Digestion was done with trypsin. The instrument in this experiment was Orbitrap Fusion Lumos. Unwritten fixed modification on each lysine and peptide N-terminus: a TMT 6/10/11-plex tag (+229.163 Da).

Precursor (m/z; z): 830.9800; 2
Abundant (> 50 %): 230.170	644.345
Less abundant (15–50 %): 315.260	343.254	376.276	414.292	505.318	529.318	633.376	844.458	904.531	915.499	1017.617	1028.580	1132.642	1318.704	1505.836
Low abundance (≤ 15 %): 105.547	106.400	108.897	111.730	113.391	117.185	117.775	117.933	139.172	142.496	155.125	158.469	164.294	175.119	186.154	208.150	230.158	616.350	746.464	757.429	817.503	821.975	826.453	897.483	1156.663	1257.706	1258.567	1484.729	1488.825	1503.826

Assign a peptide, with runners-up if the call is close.
LADDLSALQEK (prob. 99%)

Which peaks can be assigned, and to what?
| m/z | ion |
|---|---|
| 376.28 | y1 |
| 505.32 | y2 |
| 633.38 | y3 |
| 746.46 | y4 |
| 817.50 | y5 |
| 904.53 | y6 |
| 1017.62 | y7 |
| 1132.64 | y8 |
| 1318.70 | y10 |
| 343.25 | b1 |
| 414.29 | b2 |
| 529.32 | b3 |
| 644.35 | b4 |
| 757.43 | b5 |
| 844.46 | b6 |
| 915.50 | b7 |
| 1028.58 | b8 |
| 616.35 | y3-NH3 |
| 826.45 | b6-H2O |
| 897.48 | b7-H2O |
| 315.26 | a1 |
| 821.98 | prec-H2O^2 |
| 230.17 | tag ion |

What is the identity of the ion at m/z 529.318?
Ion: b3. m/z: 529.318. Corresponds to the first 3 residues (LAD), charge 1+.